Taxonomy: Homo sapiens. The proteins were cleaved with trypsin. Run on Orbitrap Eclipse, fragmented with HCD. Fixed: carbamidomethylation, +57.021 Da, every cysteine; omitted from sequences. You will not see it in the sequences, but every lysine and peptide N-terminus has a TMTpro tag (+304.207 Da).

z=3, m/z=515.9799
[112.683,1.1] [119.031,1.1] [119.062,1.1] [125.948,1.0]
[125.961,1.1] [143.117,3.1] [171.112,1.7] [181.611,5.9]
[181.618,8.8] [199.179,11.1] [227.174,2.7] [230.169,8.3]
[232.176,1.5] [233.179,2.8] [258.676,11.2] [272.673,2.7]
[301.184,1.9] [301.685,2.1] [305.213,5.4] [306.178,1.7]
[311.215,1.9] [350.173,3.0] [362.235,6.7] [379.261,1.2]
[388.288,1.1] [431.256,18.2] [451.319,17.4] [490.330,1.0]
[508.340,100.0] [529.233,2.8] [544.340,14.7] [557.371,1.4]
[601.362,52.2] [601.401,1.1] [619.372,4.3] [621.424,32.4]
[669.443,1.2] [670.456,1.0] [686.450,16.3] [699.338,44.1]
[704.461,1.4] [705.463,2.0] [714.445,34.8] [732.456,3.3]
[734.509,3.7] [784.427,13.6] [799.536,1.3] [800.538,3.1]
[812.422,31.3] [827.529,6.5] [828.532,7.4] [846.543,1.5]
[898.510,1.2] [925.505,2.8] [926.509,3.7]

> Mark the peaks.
{"y1": 451.319, "y2": 508.340, "y3": 621.424, "y3^2": 311.215, "y4": 734.509, "b1": 362.235, "b2": 529.233, "b4": 699.338, "b5": 812.422, "b6": 925.505, "y2-18": 490.330, "b2-98": 431.256, "b3-98": 544.340, "b4-98": 601.362, "b5-98": 714.445, "b6-98": 827.529, "a5": 784.427, "int. IG-28": 143.117, "int. IG": 171.112, "int. LL-28": 199.179, "int. LL": 227.174, "whole tag": 305.213}

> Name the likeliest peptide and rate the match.
GS[Phospho]IGLLLGK (confidence 0.99)

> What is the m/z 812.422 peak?
Peak at m/z 812.422, assigned b5: the first 5 residues (GSIGL), charge 1+.

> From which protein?
Angiomotin-like protein 1 (AMOTL1, Q8IY63), residues 827 to 835.

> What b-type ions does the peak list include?
b1, b2, b4, b5 and b6.